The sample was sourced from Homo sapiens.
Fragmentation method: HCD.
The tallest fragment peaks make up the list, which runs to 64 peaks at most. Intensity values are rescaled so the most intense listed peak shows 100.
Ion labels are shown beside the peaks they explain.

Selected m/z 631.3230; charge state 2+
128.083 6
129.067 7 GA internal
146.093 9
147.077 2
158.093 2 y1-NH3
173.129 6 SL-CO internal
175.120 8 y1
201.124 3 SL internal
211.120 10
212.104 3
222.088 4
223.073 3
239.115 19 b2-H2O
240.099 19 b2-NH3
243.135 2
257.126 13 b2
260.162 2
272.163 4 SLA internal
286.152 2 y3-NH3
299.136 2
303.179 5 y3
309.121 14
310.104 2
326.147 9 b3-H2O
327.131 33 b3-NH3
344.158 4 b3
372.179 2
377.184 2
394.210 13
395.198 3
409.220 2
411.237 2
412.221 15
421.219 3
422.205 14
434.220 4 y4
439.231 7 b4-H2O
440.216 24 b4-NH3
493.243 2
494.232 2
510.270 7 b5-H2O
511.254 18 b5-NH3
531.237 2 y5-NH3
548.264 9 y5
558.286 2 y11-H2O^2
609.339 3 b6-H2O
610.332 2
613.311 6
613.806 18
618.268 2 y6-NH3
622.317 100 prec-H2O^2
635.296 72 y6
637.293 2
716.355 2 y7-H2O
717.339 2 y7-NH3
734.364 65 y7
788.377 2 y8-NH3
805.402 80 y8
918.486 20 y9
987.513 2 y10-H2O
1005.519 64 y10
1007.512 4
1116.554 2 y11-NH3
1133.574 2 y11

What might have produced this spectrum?
QQSLAVSNMGAR
Confidence: near certain, 99%
Lower-ranked matches: none in contention

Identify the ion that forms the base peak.
Peak m/z 622.317 -> prec-H2O^2: the whole peptide after loss of water.

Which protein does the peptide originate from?
Tyrosine-protein phosphatase non-receptor type 9 (PTPN9, P43378), residues 490 to 501.

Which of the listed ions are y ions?
y1, y3, y4, y5, y6, y7, y8, y9, y10 and y11.